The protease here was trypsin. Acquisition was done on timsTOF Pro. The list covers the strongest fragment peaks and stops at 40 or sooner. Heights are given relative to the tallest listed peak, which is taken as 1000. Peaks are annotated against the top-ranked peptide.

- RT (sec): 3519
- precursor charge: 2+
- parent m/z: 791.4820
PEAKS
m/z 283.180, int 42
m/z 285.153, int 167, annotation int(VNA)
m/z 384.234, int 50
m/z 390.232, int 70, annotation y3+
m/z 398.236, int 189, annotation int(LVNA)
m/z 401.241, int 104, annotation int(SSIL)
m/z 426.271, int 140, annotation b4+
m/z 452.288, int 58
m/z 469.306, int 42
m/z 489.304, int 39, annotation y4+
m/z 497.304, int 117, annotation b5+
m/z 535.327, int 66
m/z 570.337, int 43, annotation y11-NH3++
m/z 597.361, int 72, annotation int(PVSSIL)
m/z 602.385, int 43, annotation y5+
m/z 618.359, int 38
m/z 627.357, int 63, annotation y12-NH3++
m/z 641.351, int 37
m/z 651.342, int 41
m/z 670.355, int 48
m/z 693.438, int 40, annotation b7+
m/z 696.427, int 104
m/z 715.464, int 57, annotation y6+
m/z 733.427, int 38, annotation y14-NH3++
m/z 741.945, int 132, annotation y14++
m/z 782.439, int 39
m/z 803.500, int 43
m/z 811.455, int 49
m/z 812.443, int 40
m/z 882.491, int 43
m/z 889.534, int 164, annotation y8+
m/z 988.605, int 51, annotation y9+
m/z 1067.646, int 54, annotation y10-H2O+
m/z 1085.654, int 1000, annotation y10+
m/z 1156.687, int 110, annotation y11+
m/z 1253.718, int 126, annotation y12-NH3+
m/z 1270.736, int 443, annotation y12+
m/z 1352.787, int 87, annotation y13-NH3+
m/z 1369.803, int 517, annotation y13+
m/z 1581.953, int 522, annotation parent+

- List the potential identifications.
  VLVNAPVSSILVDKK (0.99)

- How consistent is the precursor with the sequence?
  Using the theoretical m/z of 791.4823, one obtains an error of -0.4 ppm.

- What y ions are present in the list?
  y3, y4, y5, y6, y8, y9, y10, y11, y12, y13 and y14.

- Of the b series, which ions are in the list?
  b4, b5 and b7.